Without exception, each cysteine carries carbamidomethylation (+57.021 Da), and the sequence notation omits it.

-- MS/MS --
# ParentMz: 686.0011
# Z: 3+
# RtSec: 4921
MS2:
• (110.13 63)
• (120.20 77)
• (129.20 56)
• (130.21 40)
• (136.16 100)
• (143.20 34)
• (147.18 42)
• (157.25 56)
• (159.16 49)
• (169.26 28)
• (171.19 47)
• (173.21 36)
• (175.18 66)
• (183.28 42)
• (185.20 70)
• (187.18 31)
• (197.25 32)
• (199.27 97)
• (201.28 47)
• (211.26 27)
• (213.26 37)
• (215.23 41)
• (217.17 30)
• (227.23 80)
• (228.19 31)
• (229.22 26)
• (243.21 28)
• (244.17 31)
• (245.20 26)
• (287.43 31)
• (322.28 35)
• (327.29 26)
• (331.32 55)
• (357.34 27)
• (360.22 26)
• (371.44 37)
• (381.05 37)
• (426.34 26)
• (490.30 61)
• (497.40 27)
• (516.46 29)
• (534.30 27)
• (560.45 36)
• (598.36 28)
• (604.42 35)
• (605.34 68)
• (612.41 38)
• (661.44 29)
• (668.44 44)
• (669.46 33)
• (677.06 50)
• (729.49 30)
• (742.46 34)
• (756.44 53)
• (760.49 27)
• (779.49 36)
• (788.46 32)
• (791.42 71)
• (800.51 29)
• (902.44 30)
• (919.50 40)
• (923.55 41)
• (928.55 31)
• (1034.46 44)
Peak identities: 175.18 [y1 +R] | 490.30 [y3 +WE] | 605.34 [y4 +D] | 791.42 [y5 +W] | 919.50 [y6 +Q] | 1034.46 [y7 +D] | 227.23 [b2 +(+26)-LS] | 661.44 [b6] | 331.32 [b6 2+] | 760.49 [b7 +V] | 923.55 [b8 +Y] | 902.44 [y6-NH3] | 199.27 [a2] | 110.13 [H immonium] | 136.16 [Y immonium] | 159.16 [W immonium]
Assignment: (+26)-LSPLHSVYVDQWDWER
Probability correct: 55%

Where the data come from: The sample is from Salmonella phage SPN3US. Sample details: material: cells; medium: M9CA medium with glucose. Digest: trypsin. Instrument: Orbitrap Fusion Lumos. MS2 resolution: low (0.5 m/z tolerance).